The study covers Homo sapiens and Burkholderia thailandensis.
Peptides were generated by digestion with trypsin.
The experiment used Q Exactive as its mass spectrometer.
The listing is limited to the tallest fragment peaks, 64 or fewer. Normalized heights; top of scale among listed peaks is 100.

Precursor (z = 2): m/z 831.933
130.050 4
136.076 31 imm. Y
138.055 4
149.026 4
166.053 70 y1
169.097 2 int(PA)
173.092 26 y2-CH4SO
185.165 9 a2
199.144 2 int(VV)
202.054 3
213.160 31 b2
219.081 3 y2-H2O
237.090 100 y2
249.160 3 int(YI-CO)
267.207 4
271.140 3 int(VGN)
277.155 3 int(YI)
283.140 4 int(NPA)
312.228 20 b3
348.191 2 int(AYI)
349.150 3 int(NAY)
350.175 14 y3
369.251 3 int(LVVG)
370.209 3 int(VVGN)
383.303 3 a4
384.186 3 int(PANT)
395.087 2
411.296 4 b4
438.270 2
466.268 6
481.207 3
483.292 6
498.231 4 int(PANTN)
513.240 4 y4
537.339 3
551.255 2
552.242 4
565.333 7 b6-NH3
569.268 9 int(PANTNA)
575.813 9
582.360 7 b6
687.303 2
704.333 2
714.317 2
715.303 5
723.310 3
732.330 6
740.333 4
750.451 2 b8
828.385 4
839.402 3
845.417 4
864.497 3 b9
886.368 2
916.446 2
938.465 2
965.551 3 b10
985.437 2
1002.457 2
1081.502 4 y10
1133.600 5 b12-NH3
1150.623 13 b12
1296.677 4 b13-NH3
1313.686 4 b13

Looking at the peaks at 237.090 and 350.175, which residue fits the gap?
The spacing of 113.085 matches leucine or isoleucine (L/I), whose residue mass is 113.084.

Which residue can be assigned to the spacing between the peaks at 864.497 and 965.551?
It works out to 101.054, which fits threonine (T) (residue mass 101.048).

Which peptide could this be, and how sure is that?
1. VLVVGNPANTNAYIAM(+15.99) - secure, 99%